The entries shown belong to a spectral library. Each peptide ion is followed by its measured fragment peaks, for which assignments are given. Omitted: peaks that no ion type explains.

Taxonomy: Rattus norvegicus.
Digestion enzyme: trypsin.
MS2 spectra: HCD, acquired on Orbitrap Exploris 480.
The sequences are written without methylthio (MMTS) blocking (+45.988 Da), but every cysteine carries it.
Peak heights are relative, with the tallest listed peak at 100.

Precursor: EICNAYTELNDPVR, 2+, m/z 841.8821
158.093  10% = y(1)-NH3
175.119  12% = y(1)
186.087  11% = internal-NA
197.129  9% = internal-PV
215.139  70% = a(2)
225.124  8% = b(2)-H2O
243.134  27% = b(2)
264.047  23% = internal-CN
335.084  17% = internal-CNA
371.240  55% = y(3)
486.269  11% = y(4)
488.165  9% = b(4)-H2O
559.201  35% = b(5)-H2O
577.210  21% = b(5)
600.311  20% = y(5)
713.395  29% = y(6)
943.485  99% = y(8)
1106.549  100% = y(9)
1177.587  36% = y(10)
1291.625  26% = y(11)
1440.625  38% = y(12)
Confidence in the match: 99%

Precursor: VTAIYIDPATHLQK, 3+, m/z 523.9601
129.102  9% = y(1)-H2O
136.076  89% = imm(Y)
145.097  8% = internal-TA-CO
147.113  14% = y(1)
157.134  46% = internal-AI-CO
173.093  15% = internal-TA
173.128  55% = a(2)
183.113  42% = b(2)-H2O
185.129  29% = internal-AI
201.123  34% = b(2)
249.160  76% = internal-IY-CO
254.150  48% = b(3)-H2O
272.160  10% = b(3)
277.155  36% = internal-IY
286.176  15% = internal-TAI
348.192  18% = internal-AIY
392.182  25% = internal-YID
397.730  47% = y(7)++
455.246  10% = y(8)++
593.317  23% = y(10)++
626.360  10% = y(5)
648.354  9% = b(12)++
794.451  100% = y(7)
909.479  68% = y(8)
1022.566  31% = y(9)
1185.626  20% = y(10)
Confidence in the match: 99%

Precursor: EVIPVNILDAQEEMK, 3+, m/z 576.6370
129.102  14% = y(1)-H2O
147.112  21% = y(1)
169.134  21% = internal-PV-CO
197.128  20% = internal-PV
201.124  31% = a(2)
229.119  29% = b(2)
278.153  9% = y(2)
311.171  69% = internal-PVN
342.201  9% = b(3)
424.256  23% = internal-IPVN
536.239  16% = y(4)
537.340  11% = internal-PVNIL
538.324  9% = b(5)
652.366  40% = b(6)
664.296  11% = y(5)
735.335  28% = y(6)
765.450  16% = b(7)
850.361  100% = y(7)
963.445  40% = y(8)
1190.580  11% = y(10)
Confidence in the match: 99%